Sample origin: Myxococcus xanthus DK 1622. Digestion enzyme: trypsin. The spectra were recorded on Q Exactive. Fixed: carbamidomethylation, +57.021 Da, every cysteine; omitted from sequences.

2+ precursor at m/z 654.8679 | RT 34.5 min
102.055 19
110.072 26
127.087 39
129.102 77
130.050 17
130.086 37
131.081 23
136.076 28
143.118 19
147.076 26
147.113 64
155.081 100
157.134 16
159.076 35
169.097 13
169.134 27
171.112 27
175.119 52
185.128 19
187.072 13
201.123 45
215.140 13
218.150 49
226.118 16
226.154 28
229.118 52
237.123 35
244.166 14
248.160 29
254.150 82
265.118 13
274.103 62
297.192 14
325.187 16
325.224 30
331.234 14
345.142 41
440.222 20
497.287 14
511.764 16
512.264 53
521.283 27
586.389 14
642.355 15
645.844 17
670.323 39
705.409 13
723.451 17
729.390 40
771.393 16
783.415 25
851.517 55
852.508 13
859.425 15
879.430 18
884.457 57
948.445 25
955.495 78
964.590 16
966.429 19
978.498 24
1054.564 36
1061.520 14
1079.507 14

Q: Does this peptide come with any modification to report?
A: No modification to report.

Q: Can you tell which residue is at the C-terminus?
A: K = lysine.

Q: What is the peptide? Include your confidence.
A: SADALGAHGVVIAK
Certainty: 99%

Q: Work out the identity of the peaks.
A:
110.072: imm(H)
129.102: y1-H2O
130.086: y1-NH3
131.081: a2
147.113: y1
159.076: b2
201.123: y2-NH3
218.150: y2
274.103: b3
331.234: y3
345.142: b4
440.222: b10 2+
586.389: y6
723.451: y7
851.517: y9
879.430: b10
964.590: y10
978.498: b11

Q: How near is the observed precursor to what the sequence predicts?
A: Calculated m/z 654.8672 implies an error of +1.1 ppm.